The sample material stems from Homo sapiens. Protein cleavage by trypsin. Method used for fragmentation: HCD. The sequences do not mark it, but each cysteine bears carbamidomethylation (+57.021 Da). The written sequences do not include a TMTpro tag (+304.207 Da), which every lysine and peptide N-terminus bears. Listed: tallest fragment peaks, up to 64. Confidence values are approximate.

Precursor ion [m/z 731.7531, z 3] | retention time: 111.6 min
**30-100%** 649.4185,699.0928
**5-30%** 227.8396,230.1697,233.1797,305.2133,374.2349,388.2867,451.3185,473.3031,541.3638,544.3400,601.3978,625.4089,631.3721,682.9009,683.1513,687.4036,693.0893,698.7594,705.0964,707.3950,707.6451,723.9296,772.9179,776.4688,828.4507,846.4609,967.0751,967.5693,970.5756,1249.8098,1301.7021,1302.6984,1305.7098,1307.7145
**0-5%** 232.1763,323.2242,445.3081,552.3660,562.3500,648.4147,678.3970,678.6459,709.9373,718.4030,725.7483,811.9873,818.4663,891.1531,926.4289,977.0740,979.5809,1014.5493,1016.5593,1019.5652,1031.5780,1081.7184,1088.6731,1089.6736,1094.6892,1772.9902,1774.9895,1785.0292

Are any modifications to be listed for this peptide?
Yes, this peptide carries phosphorylation on S1.

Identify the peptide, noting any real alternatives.
S[+79.9663]VASSQPAKPTK (very strong, 99%)

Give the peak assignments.
451.3185 -> y1 | 552.3660 -> y2 | 649.4185 -> y3 | 1081.7184 -> y4 | 541.3638 -> y4 2+ | 1249.8098 -> y6 | 625.4089 -> y6 2+ | 776.4688 -> y9 2+ | 811.9873 -> y10 2+ | 772.9179 -> b9 2+ | 473.3031 -> b2-H3PO4 | 544.3400 -> b3-H3PO4 | 631.3721 -> b4-H3PO4 | 718.4030 -> b5-H3PO4 | 846.4609 -> b6-H3PO4 | 926.4289 -> b6-H2O | 1014.5493 -> b8-H3PO4 | 723.9296 -> b9-H3PO4 2+ | 699.0928 -> precursor-H3PO4 3+ | 725.7483 -> precursor-H2O 3+ | 601.3978 -> int. PAK | 305.2133 -> cleaved tag